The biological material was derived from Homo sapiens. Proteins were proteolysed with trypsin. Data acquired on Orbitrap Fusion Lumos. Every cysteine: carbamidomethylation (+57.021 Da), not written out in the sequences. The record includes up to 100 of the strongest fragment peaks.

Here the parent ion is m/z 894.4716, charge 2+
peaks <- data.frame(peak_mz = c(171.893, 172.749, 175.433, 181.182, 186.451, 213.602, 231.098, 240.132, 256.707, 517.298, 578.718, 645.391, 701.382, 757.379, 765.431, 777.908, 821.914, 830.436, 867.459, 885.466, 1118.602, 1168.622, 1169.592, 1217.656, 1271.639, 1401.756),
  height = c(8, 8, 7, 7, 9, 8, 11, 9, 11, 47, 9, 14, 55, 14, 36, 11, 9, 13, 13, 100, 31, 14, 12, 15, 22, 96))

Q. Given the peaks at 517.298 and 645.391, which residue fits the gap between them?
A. gap=128.093; residue=lysine (K); residue mass=128.095

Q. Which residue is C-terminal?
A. That is lysine (K).

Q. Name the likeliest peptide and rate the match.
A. {"EEKPSVSKEEKPSVSK": "secure, 99%"}

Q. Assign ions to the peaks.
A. y5 (517.298) | y6 (645.391) | y10 (1118.602) | y13 (1401.756) | y13²⁺ (701.382) | y14²⁺ (765.431) | b7 (757.379) | b8 (885.466) | b11 (1271.639) | b14²⁺ (777.908) | b8-H2O (867.459) | a2 (231.098)

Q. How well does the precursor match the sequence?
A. The calculated m/z equals 894.4729; accordingly, the error equals -1.5 ppm.

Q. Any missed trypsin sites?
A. 1 skipped, after K8.

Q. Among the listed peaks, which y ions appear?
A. y5, y6, y10, y13 and y14.